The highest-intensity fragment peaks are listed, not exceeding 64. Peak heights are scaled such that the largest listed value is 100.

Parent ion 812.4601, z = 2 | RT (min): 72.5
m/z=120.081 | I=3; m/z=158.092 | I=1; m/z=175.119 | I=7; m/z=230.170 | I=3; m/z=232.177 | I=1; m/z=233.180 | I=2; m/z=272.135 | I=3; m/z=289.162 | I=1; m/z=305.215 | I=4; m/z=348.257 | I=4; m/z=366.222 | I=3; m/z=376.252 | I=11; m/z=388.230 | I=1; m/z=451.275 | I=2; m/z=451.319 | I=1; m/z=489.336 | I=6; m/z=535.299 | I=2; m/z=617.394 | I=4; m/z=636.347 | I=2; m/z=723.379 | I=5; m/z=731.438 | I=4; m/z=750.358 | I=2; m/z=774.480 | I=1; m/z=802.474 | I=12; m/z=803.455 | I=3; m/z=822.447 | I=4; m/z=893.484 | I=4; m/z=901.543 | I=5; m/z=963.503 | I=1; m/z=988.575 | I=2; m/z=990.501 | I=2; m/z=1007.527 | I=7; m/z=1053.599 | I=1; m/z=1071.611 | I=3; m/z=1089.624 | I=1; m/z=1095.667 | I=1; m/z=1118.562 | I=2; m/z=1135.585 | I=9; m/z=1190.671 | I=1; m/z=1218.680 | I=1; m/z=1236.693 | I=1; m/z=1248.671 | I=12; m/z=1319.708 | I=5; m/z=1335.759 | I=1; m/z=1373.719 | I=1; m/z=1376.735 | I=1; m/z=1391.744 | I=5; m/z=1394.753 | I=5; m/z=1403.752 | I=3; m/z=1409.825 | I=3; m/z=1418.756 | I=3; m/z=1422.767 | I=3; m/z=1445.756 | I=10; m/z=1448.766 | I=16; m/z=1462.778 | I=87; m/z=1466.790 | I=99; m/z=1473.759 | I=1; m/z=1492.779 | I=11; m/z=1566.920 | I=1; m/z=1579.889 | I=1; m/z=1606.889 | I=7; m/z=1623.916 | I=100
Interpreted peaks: {"120.081": "immonium F", "158.092": "y1-NH3", "175.119": "y1", "272.135": "y2-NH3", "289.162": "y2", "305.215": "tag ion", "348.257": "a1", "376.252": "b1", "388.230": "y3", "489.336": "b2", "535.299": "y4", "617.394": "b3", "636.347": "y5", "723.379": "y6", "731.438": "b4", "774.480": "a5", "802.474": "b5", "803.455": "precursor-H2O 2+", "822.447": "y7", "893.484": "y8", "901.543": "b6", "988.575": "b7", "990.501": "y9-NH3", "1007.527": "y9", "1071.611": "b8-H2O", "1089.624": "b8", "1118.562": "y10-NH3", "1135.585": "y10", "1218.680": "b9-H2O", "1236.693": "b9", "1248.671": "y11", "1335.759": "b10", "1623.916": "precursor"}
Match: (tmtpro)-ALQNAVSTFVNR (very high, 99%)
Modifications: a TMTpro tag on the N-terminus | Chemical formula: C65[13C]7H119N19[15N]2O21 | Calculated mass: 1622.9065 Da | Bonds covered: 11 of 11 | Organism: Rattus norvegicus | Residues whose order the peaks leave open: none

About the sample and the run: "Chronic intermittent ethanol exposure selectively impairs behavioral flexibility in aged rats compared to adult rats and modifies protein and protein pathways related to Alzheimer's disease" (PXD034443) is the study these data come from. Origin (species): Rattus norvegicus. Recorded for this sample: material: hippocampus; time: aged (70 weeks old at start); tmt mix: ethanol gavage and water gavage rats; fraction: 15. The digesting enzyme was trypsin. The measurements were made on Q Exactive HF.